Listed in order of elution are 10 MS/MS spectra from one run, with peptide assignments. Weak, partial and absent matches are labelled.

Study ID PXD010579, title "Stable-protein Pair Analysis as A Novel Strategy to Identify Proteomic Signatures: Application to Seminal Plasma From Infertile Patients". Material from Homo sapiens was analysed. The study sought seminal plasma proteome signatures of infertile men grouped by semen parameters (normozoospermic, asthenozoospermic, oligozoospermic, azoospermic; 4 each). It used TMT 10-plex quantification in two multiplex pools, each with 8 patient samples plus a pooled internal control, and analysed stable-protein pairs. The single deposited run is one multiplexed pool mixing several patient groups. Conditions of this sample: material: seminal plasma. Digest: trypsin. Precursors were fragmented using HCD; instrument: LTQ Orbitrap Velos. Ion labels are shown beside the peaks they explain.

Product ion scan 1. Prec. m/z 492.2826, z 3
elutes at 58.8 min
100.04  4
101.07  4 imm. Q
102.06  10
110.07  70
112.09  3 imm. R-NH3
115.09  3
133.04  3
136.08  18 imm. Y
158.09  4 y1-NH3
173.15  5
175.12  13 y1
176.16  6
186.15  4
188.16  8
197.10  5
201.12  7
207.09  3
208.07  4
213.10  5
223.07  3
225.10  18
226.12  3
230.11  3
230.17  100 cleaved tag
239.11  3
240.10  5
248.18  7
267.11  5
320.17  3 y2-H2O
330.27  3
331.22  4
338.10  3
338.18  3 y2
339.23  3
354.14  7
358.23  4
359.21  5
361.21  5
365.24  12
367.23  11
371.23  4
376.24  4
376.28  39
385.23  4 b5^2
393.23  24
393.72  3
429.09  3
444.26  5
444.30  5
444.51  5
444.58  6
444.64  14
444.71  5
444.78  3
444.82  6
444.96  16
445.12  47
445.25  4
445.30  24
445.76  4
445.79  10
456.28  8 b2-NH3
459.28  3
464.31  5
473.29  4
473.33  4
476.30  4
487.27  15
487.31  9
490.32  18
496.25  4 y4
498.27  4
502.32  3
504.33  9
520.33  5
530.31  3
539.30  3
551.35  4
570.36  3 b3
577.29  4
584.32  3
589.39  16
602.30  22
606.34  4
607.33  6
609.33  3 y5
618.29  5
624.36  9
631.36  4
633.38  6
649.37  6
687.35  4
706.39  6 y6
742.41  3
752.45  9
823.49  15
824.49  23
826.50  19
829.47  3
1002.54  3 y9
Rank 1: (+229.16)-SRPQAPITGYR
Confidence in the match: 85%

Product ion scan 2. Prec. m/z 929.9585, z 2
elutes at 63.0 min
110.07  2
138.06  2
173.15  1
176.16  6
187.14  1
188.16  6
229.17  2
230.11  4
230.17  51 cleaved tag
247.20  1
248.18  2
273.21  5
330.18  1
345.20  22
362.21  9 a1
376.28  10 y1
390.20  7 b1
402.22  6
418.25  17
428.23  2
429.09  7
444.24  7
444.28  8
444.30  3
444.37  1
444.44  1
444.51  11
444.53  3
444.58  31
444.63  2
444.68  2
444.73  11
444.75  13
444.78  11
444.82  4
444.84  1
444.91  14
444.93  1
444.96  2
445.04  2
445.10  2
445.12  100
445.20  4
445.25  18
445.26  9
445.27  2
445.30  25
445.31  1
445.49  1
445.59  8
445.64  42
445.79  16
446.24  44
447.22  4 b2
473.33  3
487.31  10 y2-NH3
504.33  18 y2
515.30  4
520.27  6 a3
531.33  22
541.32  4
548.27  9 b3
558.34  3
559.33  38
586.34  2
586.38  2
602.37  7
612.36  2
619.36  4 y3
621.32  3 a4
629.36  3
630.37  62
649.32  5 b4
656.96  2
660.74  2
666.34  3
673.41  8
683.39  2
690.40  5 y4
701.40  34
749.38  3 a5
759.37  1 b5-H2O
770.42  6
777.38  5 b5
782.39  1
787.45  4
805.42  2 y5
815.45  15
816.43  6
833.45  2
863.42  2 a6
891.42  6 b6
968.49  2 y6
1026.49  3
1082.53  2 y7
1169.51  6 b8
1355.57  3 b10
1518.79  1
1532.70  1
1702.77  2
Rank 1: (+229.16)-C(+57.02)GTTQNYDADQK(+229.16)
Confidence in the match: 90%

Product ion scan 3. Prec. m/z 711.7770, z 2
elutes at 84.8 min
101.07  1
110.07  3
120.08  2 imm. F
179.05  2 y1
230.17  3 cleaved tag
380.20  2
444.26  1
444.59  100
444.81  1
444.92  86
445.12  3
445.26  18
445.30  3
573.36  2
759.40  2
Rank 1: (+229.16)-C(+57.02)C(+57.02)SAGC(+57.02)ATFC(+57.02)
Confidence in the match: 60%

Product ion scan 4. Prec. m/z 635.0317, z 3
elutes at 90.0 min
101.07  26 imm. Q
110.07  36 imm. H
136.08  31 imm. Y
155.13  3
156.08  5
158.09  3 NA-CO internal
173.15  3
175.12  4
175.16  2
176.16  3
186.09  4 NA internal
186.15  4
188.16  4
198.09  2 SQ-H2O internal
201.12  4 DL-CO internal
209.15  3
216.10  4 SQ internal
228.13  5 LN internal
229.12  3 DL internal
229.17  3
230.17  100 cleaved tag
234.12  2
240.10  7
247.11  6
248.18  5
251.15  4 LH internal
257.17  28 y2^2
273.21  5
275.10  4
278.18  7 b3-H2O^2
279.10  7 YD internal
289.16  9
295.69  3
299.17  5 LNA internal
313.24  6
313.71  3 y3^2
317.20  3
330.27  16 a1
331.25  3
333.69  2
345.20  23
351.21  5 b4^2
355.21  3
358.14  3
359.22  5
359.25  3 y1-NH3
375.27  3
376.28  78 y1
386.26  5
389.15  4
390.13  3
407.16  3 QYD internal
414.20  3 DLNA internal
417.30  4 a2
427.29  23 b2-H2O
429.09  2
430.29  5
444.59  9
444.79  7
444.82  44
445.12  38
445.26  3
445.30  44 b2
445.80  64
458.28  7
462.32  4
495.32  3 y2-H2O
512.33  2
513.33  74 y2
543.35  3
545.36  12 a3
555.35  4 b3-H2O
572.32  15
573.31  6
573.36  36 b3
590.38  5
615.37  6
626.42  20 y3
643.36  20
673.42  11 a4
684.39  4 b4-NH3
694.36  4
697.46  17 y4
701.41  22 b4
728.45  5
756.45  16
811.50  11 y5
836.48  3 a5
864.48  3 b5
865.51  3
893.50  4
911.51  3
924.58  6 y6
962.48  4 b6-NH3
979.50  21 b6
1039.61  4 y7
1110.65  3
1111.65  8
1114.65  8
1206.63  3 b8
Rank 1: K(+229.16)SQQYDLNALHK(+229.16)
Confidence in the match: 99%

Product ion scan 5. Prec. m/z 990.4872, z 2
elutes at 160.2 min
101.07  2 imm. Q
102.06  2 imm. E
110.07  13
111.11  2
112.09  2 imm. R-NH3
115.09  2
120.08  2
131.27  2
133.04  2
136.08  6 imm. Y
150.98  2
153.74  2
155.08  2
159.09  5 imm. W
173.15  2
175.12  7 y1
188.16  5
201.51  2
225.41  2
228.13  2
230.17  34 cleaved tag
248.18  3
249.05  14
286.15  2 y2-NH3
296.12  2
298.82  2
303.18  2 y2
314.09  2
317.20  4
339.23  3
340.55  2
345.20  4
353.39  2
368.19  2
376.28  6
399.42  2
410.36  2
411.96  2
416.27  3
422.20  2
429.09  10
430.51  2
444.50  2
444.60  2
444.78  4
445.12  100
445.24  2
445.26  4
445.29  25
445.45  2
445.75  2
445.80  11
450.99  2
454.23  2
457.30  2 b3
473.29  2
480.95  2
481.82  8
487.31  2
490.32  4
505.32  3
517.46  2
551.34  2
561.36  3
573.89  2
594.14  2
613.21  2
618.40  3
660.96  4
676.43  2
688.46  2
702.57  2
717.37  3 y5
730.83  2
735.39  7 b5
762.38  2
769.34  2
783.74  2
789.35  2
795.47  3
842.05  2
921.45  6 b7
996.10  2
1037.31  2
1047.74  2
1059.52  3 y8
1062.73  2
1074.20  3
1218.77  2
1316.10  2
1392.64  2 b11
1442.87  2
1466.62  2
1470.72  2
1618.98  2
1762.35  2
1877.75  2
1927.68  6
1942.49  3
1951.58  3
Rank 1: (+229.16)-GGIYDADLNDEWVQR
Confidence in the match: 80%

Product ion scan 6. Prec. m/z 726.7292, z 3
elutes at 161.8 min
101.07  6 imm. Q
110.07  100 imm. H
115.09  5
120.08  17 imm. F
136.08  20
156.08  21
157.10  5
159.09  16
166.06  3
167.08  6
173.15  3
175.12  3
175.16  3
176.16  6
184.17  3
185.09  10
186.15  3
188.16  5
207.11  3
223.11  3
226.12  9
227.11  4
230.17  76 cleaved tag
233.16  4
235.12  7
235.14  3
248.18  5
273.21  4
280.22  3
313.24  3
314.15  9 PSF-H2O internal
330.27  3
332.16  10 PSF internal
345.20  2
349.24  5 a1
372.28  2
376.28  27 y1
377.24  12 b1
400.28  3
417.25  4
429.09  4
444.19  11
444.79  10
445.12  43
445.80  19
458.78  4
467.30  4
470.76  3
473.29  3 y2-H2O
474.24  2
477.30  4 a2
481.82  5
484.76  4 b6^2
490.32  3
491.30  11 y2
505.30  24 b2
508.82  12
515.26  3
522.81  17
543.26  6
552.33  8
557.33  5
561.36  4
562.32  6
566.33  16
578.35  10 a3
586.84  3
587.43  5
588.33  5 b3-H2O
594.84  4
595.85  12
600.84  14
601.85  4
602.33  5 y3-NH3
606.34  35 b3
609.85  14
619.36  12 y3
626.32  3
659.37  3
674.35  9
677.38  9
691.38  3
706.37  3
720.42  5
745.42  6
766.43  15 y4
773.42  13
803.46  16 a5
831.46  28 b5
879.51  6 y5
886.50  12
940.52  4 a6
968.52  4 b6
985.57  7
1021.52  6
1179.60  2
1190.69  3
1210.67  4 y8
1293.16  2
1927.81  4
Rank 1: (+229.16)-FQTPQHPSFLFQDK(+229.16)
Confidence in the match: 99%

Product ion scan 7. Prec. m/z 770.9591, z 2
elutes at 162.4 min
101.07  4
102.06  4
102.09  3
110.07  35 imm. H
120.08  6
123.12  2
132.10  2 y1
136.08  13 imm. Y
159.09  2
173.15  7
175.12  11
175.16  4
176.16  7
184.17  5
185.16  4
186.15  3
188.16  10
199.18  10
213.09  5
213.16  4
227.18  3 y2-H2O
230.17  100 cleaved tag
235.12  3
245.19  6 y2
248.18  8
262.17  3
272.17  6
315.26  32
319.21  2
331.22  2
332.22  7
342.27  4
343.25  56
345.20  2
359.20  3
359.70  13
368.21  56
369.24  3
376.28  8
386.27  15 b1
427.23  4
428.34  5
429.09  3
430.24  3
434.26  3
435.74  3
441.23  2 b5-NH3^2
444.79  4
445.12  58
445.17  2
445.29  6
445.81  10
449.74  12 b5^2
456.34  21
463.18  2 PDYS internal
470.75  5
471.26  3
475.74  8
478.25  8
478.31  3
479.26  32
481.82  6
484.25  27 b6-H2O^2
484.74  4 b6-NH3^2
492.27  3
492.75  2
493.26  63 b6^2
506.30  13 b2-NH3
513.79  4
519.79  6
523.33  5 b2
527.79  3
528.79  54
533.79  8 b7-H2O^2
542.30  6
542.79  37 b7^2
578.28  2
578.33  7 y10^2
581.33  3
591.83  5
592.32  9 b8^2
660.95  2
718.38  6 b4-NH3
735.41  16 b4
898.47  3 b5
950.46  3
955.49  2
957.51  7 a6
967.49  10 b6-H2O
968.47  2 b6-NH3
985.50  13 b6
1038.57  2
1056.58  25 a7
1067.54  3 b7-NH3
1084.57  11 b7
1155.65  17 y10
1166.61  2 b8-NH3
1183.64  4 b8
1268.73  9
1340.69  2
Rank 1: (+229.16)-RHPDYSVVLLL
Confidence in the match: 99%

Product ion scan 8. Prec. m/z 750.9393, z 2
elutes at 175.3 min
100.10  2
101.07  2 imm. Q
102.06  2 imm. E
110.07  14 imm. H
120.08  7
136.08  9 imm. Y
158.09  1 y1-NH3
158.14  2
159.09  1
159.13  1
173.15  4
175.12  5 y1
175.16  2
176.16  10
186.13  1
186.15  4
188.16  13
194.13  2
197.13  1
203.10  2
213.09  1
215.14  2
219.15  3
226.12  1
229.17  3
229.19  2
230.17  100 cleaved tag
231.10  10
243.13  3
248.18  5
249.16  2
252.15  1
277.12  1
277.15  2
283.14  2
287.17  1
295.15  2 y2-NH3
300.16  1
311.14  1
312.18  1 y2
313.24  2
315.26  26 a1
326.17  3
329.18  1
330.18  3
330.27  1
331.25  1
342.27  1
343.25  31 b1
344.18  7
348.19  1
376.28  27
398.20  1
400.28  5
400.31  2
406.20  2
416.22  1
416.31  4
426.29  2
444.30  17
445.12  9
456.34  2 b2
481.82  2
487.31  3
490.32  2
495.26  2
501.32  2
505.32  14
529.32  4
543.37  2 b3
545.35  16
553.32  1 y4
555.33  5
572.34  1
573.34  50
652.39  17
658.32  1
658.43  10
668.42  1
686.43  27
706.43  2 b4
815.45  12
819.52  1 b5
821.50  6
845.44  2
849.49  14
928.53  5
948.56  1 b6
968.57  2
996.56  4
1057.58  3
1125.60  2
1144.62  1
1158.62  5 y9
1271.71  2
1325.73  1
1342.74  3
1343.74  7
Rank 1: (+229.16)-LISYLEQIHR
Confidence in the match: 90%

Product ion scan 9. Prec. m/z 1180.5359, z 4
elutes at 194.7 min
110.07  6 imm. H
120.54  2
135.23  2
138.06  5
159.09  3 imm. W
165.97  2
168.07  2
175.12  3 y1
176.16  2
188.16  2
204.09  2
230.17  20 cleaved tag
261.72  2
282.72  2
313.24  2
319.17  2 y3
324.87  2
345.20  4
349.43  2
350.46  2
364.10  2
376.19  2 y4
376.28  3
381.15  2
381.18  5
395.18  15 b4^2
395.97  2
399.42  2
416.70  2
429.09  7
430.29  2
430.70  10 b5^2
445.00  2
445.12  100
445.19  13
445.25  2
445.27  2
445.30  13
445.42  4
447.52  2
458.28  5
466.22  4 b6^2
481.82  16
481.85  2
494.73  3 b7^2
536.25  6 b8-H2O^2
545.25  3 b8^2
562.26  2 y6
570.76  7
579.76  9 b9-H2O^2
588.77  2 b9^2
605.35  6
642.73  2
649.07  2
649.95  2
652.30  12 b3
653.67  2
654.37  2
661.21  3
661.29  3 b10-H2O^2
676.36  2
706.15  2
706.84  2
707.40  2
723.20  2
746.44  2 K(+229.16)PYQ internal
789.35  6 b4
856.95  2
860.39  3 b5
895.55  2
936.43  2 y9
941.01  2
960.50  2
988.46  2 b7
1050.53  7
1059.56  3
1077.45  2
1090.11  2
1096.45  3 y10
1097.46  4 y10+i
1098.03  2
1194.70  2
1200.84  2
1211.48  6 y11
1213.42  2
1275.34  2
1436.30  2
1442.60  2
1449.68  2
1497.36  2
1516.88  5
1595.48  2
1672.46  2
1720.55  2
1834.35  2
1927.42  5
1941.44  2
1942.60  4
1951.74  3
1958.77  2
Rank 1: (+229.16)-C(+57.02)FDHAAGTSYVVGETWEK(+229.16)PYQGWM(+15.99)MVDC(+57.02)TC(+57.02)LGEGSGR via the M+3 peak
Confidence in the match: 35%
Runners-up: (+229.16)-C(+57.02)FDHAAGTSYVVGETWEK(+229.16)PYQGWMM(+15.99)VDC(+57.02)TC(+57.02)LGEGSGR via the M+3 peak, 35%; (+229.16)-C(+57.02)FDHAAGTSYVVGETWEK(+229.16)PYQGW(+15.99)MMVDC(+57.02)TC(+57.02)LGEGSGR via the M+3 peak, 10%; (+229.16)-C(+57.02)FDHAAGTSYVVGETW(+15.99)EK(+229.16)PYQGWMMVDC(+57.02)TC(+57.02)LGEGSGR via the M+3 peak, 10%

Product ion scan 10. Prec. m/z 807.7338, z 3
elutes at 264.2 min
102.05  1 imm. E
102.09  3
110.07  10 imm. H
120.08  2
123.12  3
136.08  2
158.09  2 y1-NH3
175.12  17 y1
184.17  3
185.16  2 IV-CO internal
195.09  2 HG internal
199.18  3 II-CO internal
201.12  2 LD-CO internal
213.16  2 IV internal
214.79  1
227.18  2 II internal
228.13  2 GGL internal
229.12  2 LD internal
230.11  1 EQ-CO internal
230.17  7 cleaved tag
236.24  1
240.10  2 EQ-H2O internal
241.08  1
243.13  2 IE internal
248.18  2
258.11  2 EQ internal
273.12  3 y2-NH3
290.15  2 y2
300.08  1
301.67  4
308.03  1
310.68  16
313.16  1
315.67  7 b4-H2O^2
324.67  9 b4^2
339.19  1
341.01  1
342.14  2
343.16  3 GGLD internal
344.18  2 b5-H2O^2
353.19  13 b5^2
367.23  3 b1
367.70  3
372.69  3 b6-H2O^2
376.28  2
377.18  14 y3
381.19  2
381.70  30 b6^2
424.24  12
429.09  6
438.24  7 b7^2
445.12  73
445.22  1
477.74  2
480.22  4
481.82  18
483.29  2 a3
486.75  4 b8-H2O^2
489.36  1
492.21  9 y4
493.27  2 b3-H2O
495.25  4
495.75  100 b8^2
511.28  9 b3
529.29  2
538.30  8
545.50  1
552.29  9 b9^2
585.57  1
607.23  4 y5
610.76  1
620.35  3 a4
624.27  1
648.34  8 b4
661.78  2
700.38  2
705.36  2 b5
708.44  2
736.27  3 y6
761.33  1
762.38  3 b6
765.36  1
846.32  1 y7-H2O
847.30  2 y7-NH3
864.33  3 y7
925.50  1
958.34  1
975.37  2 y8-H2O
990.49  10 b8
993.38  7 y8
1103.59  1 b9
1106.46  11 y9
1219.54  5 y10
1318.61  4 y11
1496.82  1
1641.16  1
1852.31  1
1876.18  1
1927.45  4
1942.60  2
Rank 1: (+229.16)-HGSHGGLDIVIIEQEDDSDR
Confidence in the match: 99%